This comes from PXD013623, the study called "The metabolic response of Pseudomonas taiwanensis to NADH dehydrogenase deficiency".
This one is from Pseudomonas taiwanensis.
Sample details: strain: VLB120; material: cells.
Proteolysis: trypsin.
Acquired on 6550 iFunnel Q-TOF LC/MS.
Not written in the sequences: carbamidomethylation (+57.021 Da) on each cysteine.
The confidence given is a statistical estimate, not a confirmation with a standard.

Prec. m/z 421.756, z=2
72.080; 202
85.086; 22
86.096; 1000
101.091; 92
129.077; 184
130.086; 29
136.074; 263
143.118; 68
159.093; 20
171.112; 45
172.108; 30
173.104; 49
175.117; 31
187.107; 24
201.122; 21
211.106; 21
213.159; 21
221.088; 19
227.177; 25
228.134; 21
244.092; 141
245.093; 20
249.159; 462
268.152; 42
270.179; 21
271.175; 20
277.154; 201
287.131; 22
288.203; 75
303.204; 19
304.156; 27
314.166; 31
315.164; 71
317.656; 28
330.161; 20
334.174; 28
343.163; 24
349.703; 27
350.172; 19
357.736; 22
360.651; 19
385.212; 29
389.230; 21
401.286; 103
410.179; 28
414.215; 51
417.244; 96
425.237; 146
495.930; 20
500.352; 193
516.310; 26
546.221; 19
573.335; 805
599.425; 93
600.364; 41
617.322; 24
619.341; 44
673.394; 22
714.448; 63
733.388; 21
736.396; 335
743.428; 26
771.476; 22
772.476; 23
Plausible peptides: {"AGDVVIIR": "99%"}
Modified residues: none
Formula: C37H67N11O11
Calculated mass: 841.5022 Da
Backbone bonds with an ion: 7 of 7
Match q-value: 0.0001
Protein: Dihydroxy-acid dehydratase (ilvD, A0ABR6VFZ3)
Residues: 470-477
Taxon: Pseudomonas taiwanensis
Observed mass: 841.497 Da
Ion assignments:
- 72.080: Imm-V
- 86.096: Imm-L/I
- 175.117: y1+
- 244.092: b3+
- 271.175: y2-NH3+
- 288.203: y2+
- 315.164: a4+
- 343.163: b4+
- 357.736: y6++
- 401.286: y3+
- 500.352: y4+
- 599.425: y5+
- 714.448: y6+
- 771.476: y7+